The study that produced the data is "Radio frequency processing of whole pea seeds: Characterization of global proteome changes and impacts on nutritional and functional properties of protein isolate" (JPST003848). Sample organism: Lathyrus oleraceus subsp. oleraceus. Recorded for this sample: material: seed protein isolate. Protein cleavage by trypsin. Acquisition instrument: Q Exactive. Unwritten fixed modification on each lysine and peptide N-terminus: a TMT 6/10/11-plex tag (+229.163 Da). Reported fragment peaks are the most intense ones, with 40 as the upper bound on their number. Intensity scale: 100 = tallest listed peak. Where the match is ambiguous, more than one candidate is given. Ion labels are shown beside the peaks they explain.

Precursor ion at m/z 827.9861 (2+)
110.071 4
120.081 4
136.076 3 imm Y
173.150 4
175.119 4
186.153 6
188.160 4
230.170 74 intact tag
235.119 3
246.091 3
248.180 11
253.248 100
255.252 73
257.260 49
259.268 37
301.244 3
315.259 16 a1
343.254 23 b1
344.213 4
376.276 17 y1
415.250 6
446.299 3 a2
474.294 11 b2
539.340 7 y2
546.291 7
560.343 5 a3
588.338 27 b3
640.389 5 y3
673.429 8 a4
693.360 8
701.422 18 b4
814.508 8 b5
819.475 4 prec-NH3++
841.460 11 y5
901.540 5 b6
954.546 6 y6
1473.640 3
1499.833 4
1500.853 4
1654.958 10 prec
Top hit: LMNLLSNTYK
Estimated confidence: 0.99
Modifications: only the fixed ones | Theoretical neutral mass: 1653.9530 Da | Error: +2.8 ppm | Intensity explained: 43% | Bonds covered: 9 of 9